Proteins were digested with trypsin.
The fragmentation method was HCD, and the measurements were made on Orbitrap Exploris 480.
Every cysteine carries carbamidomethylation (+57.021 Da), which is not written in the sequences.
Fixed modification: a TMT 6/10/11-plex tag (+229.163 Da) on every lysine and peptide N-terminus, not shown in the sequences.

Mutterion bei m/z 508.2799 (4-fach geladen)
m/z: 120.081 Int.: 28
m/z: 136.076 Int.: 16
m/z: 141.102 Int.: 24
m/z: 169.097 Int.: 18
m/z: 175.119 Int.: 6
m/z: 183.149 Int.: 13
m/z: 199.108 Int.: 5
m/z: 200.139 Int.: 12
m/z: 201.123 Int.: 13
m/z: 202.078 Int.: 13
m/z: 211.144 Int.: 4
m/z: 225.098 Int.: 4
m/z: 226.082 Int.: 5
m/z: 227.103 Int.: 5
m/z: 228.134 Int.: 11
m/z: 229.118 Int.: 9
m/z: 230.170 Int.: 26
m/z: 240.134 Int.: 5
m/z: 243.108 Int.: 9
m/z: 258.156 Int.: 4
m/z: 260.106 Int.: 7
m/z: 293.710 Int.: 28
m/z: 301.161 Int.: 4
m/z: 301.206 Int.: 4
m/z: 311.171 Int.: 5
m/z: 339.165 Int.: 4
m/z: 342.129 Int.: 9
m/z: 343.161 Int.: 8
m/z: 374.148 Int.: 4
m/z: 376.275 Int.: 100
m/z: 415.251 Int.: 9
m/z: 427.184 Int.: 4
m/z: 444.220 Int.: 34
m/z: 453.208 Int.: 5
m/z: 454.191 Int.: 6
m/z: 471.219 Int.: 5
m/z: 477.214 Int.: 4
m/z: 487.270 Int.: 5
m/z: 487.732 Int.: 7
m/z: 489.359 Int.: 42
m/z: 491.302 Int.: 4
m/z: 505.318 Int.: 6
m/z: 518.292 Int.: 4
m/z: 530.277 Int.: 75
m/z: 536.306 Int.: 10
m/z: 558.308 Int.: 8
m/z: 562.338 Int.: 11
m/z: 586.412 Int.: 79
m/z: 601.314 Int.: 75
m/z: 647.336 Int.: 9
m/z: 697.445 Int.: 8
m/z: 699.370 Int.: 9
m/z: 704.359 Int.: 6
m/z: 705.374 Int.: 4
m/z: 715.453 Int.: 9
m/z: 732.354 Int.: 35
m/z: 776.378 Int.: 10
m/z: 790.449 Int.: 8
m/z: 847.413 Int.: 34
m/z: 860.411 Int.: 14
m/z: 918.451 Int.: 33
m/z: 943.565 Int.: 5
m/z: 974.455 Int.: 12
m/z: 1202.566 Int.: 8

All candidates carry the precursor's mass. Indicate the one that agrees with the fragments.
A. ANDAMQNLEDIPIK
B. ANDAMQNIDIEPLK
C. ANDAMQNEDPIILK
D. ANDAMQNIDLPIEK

Chosen: B (ANDAMQNIDIEPLK). How many b and y ions match? 12 for A, 14 for B, 9 for C and 12 for D.

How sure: 99%
Peak assignments: 183.149 (internal-PL-CO), 199.108 (internal-EP-CO), 200.139 (internal-NI-CO), 201.123 (internal-ID-CO), 211.144 (internal-PL), 227.103 (internal-EP), 228.134 (internal-NI), 229.118 (internal-ID), 230.170 (tag ion), 243.108 (internal-QN), 260.106 (internal-MQ), 293.710 (y3^2), 301.206 (b1), 343.161 (internal-NID), 374.148 (internal-MQN), 376.275 (y1), 415.251 (b2), 471.219 (internal-QNID), 489.359 (y2), 530.277 (b3), 586.412 (y3), 601.314 (b4), 697.445 (y4-H2O), 704.359 (a5), 715.453 (y4), 732.354 (b5), 860.411 (b6), 943.565 (y6), 974.455 (b7), 1202.566 (b9)